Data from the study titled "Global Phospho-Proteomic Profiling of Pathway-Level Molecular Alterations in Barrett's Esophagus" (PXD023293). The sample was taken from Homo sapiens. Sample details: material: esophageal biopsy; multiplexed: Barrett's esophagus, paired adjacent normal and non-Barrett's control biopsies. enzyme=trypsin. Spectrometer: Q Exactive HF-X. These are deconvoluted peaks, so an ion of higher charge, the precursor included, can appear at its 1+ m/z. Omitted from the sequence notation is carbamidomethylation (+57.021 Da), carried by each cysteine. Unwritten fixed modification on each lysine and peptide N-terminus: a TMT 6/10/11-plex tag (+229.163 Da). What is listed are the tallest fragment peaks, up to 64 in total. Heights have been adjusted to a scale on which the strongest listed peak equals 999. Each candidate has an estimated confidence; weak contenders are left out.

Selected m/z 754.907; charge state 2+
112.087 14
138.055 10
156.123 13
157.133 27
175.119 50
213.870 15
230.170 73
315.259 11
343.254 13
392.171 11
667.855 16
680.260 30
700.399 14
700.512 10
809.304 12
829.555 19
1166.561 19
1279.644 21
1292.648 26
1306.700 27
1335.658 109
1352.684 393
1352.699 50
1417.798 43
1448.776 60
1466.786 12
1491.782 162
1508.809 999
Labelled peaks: imm. R-NH3 112.09, y(1) 175.12, cleaved tag 230.17, a(1) 315.26, b(1) 343.25, y(3) 392.17, b(7)++ 667.86, y(5) 680.26, b(2) 700.51, y(6) 809.30, b(3) 829.56, y(7) 1166.56, p 1508.81
Rank 1: LKEQCGCR, probability 0.90
Mods: only the fixed ones | Formula: C56[13C]8H111N17[15N]2O18S2 | Theoretical neutral mass: 1507.8005 Da | Explained intensity: 56% | Cleavages seen: 5 of 7 | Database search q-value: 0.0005 | Protein: UDP-glucose 4-epimerase (GALE, Q14376) | Residues: 258-265 | Measured neutral mass: 1507.799 Da | Residues the ladder does not order: Q4-C5, G6-C7